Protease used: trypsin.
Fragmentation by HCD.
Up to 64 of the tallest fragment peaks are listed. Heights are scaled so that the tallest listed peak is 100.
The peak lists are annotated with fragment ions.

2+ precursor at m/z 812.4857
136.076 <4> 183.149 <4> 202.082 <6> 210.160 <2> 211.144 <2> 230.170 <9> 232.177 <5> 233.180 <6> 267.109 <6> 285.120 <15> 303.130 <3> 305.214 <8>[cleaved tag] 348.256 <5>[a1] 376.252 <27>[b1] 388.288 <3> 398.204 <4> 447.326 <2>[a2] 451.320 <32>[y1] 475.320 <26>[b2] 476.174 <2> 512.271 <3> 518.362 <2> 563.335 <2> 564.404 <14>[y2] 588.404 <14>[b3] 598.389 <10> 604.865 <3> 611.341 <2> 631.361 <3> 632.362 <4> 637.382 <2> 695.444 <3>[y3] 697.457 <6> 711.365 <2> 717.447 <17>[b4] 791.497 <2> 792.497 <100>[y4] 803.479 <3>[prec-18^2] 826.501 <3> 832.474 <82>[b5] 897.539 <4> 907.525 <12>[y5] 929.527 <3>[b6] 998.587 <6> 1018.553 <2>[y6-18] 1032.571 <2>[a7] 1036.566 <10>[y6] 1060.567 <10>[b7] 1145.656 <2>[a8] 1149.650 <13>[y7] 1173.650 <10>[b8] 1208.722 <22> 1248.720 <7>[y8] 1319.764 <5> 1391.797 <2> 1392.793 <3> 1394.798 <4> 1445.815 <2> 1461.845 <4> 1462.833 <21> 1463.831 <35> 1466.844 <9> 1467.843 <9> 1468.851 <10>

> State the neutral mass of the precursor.
1622.957 Da. Working: subtract the proton mass 1.00728 from the m/z, then multiply by 2.

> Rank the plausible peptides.
[TMTpro]-AVLEDPMLK[TMTpro] - 0.99